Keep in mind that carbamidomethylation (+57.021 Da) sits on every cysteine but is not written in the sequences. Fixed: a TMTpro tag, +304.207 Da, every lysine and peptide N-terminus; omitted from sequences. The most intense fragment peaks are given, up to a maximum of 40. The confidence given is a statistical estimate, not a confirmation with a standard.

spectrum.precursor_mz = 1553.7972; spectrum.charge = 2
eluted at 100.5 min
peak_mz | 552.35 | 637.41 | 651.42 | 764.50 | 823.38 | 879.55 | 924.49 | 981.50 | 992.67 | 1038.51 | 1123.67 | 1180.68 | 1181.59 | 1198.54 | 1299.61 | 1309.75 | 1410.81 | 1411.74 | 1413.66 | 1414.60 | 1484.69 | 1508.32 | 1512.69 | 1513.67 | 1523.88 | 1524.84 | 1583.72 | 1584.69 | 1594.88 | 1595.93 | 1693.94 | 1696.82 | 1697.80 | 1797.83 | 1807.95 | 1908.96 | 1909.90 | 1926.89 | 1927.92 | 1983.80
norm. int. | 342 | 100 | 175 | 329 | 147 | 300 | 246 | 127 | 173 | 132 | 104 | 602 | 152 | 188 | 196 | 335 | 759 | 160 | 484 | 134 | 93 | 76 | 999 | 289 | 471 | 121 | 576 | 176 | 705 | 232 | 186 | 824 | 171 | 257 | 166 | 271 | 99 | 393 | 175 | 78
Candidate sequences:
1. ACTWTGGCTNVALTEGMIDLVTK: 0.99
Formula: C121[13C]14H222N30[15N]4O42S3
Theoretical neutral mass: 3105.5794 Da
Error: +0.1 ppm
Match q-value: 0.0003
Observed mass: 3105.580 Da
Residues whose order the peaks leave open: A1-T3, T22-K23
Matched peaks: 552.35 -> y2; 637.41 -> b3; 651.42 -> y3; 764.50 -> y4; 823.38 -> b4; 879.55 -> y5; 924.49 -> b5; 981.50 -> b6; 992.67 -> y6; 1038.51 -> b7; 1123.67 -> y7; 1180.68 -> y8; 1181.59 -> y8+i; 1198.54 -> b8; 1299.61 -> b9; 1309.75 -> y9; 1410.81 -> y10; 1411.74 -> y10+i; 1413.66 -> b10; 1414.60 -> b10+i; 1484.69 -> a11; 1512.69 -> b11; 1513.67 -> b11+i; 1523.88 -> y11; 1524.84 -> y11+i; 1583.72 -> b12; 1584.69 -> b12+i; 1594.88 -> y12; 1595.93 -> y12+i; 1693.94 -> y13; 1696.82 -> b13; 1697.80 -> b13+i; 1797.83 -> b14; 1807.95 -> y14; 1908.96 -> y15 or b15-H2O; 1926.89 -> b15; 1927.92 -> b15+i; 1983.80 -> b16

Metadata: Source organism: Streptomyces formicae. The sample: material: whole-cell biomass; medium: SFM agar; time: 5 days growth. Peptides were generated by digestion with trypsin. Spectra from Orbitrap Eclipse, fragmentation method CID. Fragment tolerance: 0.5 m/z.